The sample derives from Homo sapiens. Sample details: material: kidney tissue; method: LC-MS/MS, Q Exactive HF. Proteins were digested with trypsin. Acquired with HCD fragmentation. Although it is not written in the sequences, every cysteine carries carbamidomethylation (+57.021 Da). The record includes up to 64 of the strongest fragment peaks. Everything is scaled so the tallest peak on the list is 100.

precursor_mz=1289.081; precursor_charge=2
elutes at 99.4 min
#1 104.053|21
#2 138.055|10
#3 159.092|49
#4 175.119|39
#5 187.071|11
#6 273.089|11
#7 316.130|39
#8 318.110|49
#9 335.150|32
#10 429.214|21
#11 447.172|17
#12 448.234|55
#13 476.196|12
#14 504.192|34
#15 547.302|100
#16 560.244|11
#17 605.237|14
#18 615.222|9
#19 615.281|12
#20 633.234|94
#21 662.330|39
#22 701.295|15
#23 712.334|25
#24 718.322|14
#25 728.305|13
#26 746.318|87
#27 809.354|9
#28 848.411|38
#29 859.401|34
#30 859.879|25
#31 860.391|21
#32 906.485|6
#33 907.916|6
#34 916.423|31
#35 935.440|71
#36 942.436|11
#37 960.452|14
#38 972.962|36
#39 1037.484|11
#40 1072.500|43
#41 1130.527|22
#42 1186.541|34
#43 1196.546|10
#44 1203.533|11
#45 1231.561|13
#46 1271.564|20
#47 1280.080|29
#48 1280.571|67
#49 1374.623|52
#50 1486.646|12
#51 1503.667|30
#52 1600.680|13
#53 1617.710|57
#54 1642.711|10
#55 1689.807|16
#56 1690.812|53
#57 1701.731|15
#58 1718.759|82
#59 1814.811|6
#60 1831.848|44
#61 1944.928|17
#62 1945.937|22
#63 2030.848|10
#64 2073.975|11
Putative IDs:
1. DAMWELLTNESTNHSWDVLCR - firm
Modified residues: only the fixed ones; Calculated monoisotopic mass: 2576.1424 Da; Share of listed intensity explained: 89%; Bonds covered: 19 of 20; Source protein: Conserved oligomeric Golgi complex subunit 1 (COG1, Q8WTW3); Residues the ladder does not order: S11-T12
Identified fragments:
imm. M	104.053
imm. W	159.092
y1	175.119
b2	187.071
int(WE)	316.130
b3	318.110
y2	335.150
int(WEL)	429.214
int(MWE)	447.172
y3	448.234
a4	476.196
b4	504.192
y4	547.302
a5	605.237
b5-H2O	615.222
b5	633.234
y5	662.330
a6	718.322
b6-H2O	728.305
b6	746.318
y13(2+)	809.354
y6	848.411
b7	859.401
y14(2+)	859.879
y15-NH3(2+)	907.916
y15(2+)	916.423
y7	935.440
b8-H2O	942.436
b8	960.452
y16(2+)	972.962
y17(2+)	1037.484
y8	1072.500
y18(2+)	1130.527
y9	1186.541
b10	1203.533
y20(2+)	1231.561
p-H2O(2+)	1280.080
p-NH3(2+)	1280.571
y11	1374.623
y12-NH3	1486.646
y12	1503.667
y13-NH3	1600.680
y13	1617.710
b14	1642.711
y14-NH3	1701.731
y14	1718.759
y15-NH3	1814.811
y15	1831.848
y16	1944.928
y16 isotope	1945.937
b17	2030.848
y17	2073.975